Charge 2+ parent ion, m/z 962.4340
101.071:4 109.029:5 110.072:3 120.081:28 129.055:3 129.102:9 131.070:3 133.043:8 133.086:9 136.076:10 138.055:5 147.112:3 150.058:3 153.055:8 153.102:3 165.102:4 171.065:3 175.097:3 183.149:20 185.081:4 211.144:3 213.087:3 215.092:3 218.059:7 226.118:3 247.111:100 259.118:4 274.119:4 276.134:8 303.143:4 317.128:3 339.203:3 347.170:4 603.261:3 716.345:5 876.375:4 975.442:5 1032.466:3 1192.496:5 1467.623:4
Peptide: KTEEDLC[Carbamidomethyl]VGC[Carbamidomethyl]FQPIPM (prob. 99%)
Molecular formula: C82H130N20O27S3 | Monoisotopic mass: 1922.8576 Da | Error: -2.2 ppm | Cleavages seen: 9 of 15 | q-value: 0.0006 | Termini: one end was not made by the enzyme | Order taken from the database: K1-D5, F11-Q12, P13-I14
Fragment assignments:
247.111	y(2)
120.081	imm F
183.149	int(PI-CO)
133.043	imm C(cam)
276.134	int(FQ)
218.059	int(GC[Carbamidomethyl])
975.442	b(8)
716.345	b(6)
1192.496	b(10)
101.071	imm Q
876.375	b(7)
274.119	int(LC[Carbamidomethyl])
1467.623	b(12)
317.128	int(C[Carbamidomethyl]VG)
150.058	y(1)
211.144	int(PI)
339.203	int(QPI)
1032.466	b(9)
603.261	b(5)
226.118	int(QP)

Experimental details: This one is from Rattus norvegicus. The digestion used trypsin.